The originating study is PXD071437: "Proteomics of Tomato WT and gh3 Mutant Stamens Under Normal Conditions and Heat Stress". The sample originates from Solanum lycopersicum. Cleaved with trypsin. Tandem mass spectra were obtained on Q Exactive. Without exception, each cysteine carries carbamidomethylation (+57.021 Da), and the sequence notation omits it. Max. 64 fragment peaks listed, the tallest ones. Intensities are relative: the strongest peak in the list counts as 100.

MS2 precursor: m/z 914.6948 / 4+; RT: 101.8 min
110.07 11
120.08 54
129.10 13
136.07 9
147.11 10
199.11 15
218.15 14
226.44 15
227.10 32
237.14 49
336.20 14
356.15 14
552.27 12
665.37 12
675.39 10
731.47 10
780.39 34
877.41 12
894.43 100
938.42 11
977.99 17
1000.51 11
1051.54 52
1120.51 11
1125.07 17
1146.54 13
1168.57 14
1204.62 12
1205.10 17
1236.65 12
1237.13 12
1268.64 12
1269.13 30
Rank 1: VHVTDLDNPEEASFFESFEAAHSLHDLSSLIAK (confidence 0.90)
Modifications: none
Formula: C163H243N41O55
Calculated mass: 3654.7478 Da
Error: +0.6 ppm
Intensity explained: 76%
Backbone bonds with an ion: 13 of 32
Organism: Solanum lycopersicum
Fragment annotation: imm H (110.07) | imm F (120.08) | y1-H2O (129.10) | y1 (147.11) | internal-PE-CO (199.11) | y2 (218.15) | internal-PE (227.10) | b2 (237.14) | b3 (336.20) | internal-PEE (356.15) | b6 (665.37) | y7 (731.47) | b7 (780.39) | b8-NH3 (877.41) | b8 (894.43) | y18++ (977.99) | y19++ (1051.54) | b10 (1120.51) | y20++ (1125.07) | y21++ (1168.57) | y23++ (1268.64)